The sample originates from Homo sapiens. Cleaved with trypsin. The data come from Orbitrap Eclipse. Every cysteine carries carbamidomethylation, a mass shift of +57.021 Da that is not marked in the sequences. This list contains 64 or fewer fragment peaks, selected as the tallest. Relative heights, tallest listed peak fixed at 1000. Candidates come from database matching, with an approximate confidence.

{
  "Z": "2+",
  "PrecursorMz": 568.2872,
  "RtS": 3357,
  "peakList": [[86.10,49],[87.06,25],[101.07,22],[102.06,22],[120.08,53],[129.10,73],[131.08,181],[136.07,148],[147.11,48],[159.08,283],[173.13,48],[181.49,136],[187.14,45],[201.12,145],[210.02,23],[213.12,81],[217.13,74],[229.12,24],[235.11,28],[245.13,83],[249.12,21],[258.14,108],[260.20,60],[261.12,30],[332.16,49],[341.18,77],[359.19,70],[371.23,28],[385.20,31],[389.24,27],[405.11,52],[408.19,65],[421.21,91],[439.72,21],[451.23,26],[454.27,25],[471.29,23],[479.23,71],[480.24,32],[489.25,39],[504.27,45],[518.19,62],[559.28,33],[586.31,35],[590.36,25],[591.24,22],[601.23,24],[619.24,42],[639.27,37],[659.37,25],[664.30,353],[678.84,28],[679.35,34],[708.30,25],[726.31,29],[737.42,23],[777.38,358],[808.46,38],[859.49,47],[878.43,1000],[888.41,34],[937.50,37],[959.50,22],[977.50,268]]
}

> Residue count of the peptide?
10 amino acid residues.

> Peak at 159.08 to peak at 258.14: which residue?
With a residue mass of 99.07, valine (V) matches the gap of 99.06.

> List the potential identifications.
SAVTICDELK (99%)

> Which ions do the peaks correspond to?
L/I immonium = 86.10 | E immonium = 102.06 | y1-H2O = 129.10 | a2 = 131.08 | y1 = 147.11 | b2 = 159.08 | internal VT-CO = 173.13 | internal VT = 201.12 | b3 = 258.14 | y2 = 260.20 | b4-H2O = 341.18 | b4 = 359.19 | y3-H2O = 371.23 | y3 = 389.24 | internal CDE = 405.11 | y7^2+ = 439.72 | b5-H2O = 454.27 | y8-H2O^2+ = 480.24 | y8^2+ = 489.25 | y4 = 504.27 | internal ICDE = 518.19 | p-H2O^2+ = 559.28 | y5 = 664.30 | y6 = 777.38 | y7 = 878.43 | y8-H2O = 959.50 | y8 = 977.50

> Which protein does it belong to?
Leucine--tRNA ligase, cytoplasmic (LARS1, Q9P2J5), residues 441 to 450.

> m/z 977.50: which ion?
The signal at m/z 977.50 corresponds to y8, namely the last 8 residues (VTICDELK), charge 1+.

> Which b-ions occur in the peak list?
b2, b3 and b4.

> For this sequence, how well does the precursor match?
Theory gives m/z 568.2868; the error is then +0.7 ppm.